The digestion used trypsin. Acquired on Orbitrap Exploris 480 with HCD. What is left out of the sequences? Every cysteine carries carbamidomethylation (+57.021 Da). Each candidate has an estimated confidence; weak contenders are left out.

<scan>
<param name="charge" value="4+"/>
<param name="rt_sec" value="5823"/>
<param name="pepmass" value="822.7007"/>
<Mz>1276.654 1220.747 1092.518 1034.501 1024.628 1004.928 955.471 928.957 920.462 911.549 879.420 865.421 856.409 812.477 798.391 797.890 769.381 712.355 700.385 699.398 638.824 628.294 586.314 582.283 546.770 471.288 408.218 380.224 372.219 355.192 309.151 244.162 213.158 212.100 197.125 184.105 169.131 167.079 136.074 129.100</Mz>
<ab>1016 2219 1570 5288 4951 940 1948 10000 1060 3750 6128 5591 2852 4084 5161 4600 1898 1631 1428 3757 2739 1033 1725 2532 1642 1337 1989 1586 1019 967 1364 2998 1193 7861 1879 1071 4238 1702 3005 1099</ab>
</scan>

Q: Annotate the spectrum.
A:
b16(2+): 928.96
int. PN: 212.10
b15(2+): 879.42
b18(2+): 1034.50
b14(2+) iso1: 798.39
y9: 1024.63
b14(2+): 797.89
int. VP-28: 169.13
y7: 812.48
y6: 699.40
y8: 911.55
immonium Y: 136.07
y2: 244.16
b7: 856.41
b11(2+): 638.82
b10(2+): 582.28
y11: 1220.75
int. VPNP: 408.22
b8: 955.47
b13(2+): 769.38
int. VP: 197.13
y5: 586.31
b9(2+): 546.77
b12(2+): 712.36
b9: 1092.52
int. PNP: 309.15
y4: 471.29
int. VL: 213.16
y1-18: 129.10
int. PN-28: 184.11
b5: 628.29
y3: 372.22
b11: 1276.65
y3-17: 355.19

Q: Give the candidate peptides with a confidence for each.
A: LRENDLDVHALFNGYVPNPVLVIIDVQPK
Assignment confidence: 0.99

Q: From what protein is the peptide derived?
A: 26S proteasome non-ATPase regulatory subunit 7 homolog A (RPN8A, O24412), residues 108 to 136 (shared; other genes: 5).